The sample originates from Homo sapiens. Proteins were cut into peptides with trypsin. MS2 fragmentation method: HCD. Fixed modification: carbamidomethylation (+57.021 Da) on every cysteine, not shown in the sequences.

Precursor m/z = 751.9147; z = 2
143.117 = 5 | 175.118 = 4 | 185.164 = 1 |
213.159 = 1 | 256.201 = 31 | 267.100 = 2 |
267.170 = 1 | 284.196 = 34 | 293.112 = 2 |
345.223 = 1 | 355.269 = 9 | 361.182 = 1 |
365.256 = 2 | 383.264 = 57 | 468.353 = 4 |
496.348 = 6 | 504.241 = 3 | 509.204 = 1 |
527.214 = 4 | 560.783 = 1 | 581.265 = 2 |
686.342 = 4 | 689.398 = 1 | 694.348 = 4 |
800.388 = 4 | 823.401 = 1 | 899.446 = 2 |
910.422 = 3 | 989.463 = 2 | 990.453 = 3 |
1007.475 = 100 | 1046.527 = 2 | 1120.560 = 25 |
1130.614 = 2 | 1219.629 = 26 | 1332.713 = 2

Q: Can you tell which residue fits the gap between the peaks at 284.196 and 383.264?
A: A residue mass of 99.068, that of valine (V), matches the observed gap of 99.068.

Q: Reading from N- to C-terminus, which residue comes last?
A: Arginine [R].

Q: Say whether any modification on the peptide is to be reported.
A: Yes, as follows: acetylation on the N-terminus.

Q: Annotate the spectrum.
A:
175.12 y1 +R
361.18 y3 +GE
581.27 y5 +GY
694.35 y6 +L
910.42 y8 +SE
1007.48 y9 +P
504.24 y9 2+
1120.56 y10 +I
560.78 y10 2+
1219.63 y11 +V
1332.71 y12 +L
284.20 b2 +(ac)-KL
383.26 b3 +V
496.35 b4 +I
989.46 y9-H2O
990.45 y9-NH3
267.17 b2-NH3
365.26 b3-H2O
143.12 a1
256.20 a2
355.27 a3
468.35 a4
185.16 int(LV-CO)
213.16 int(LV)

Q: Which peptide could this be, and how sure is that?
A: (ac)-KLVIPSELGYGER (confident, 98%)

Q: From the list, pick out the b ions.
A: b2, b3 and b4.